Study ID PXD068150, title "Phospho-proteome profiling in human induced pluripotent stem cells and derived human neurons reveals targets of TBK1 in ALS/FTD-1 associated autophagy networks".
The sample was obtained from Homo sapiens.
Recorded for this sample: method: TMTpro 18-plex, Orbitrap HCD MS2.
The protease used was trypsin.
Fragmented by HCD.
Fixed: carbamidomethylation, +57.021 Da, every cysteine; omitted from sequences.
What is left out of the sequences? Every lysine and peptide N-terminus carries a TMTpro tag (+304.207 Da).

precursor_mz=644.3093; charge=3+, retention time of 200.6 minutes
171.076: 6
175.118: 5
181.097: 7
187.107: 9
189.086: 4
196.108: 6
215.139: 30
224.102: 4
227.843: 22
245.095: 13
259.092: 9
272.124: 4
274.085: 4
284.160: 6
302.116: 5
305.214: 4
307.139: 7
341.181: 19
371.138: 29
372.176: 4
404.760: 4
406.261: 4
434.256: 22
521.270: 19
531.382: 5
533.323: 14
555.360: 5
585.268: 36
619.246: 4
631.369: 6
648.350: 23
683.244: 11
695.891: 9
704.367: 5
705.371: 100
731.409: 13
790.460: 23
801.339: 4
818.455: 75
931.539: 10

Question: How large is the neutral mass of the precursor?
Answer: By the relation M = (m/z − 1.00728) × 3, M is 1929.906 Da.

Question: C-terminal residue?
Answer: V (valine).

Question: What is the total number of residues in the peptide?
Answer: 15 residues.

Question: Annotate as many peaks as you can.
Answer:
171.076,int TS-H2O
189.086,int TS
215.139,y2
245.095,int PM[Oxidation]
272.124,int VDG
284.160,y3-H3PO4
302.116,int PM[Oxidation]G
305.214,cleaved tag
341.181,y4-H3PO4
406.261,a1
434.256,b1
533.323,b2
585.268,y6-H3PO4
619.246,y6-CH4SO
648.350,b3
683.244,y6
705.371,b4
790.460,a5
801.339,y8-H3PO4
818.455,b5
931.539,b6

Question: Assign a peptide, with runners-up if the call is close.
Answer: EVDGLLTSEPM[Oxidation]GS[Phospho]PV
Confidence: 0.90

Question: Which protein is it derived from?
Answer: Ataxin-2-like protein (ATXN2L, Q8WWM7), residues 582 to 596.

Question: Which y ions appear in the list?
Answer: y2 and y6.

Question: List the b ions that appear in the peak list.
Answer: b1, b2, b3, b4, b5 and b6.

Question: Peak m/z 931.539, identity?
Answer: That peak, m/z 931.539, is b6: the first 6 residues (EVDGLL), charge 1+.